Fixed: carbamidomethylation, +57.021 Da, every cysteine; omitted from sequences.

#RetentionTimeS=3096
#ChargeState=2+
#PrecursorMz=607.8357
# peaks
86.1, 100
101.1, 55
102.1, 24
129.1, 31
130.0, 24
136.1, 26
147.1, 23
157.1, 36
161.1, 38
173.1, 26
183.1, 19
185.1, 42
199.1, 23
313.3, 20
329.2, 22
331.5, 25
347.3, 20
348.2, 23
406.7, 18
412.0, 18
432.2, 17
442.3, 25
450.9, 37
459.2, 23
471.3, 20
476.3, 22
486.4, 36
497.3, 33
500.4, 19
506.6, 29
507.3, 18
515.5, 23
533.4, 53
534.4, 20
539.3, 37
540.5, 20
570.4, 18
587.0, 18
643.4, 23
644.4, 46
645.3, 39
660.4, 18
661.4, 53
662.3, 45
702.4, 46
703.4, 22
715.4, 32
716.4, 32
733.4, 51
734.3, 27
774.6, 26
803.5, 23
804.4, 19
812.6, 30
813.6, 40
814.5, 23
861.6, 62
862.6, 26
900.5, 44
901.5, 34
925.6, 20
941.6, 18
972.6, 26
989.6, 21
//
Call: LAQELKEIEAA
Certainty: 99%
Other contenders: none
PTMs: none; Calculated mass: 1213.6554 Da; Backbone bonds with an ion: 7 of 10; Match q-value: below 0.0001; Protein's organism: Toxoplasma gondii; Precursor neutral mass: 1213.657 Da; Order taken from the database: L1-A2, K6-E7
Peak annotations: 157.1 is a2 | 161.1 is y2 | 185.1 is b2 | 313.3 is b3 | 442.3 is b4 | 643.4 is y6-NH3 | 660.4 is y6 | 812.6 is b7 | 925.6 is b8

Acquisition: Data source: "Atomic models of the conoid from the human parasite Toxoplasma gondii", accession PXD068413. The analysed material came from Toxoplasma gondii. Proteolysis: trypsin. Run on Orbitrap Eclipse. MS2 resolution: low (0.5 m/z tolerance).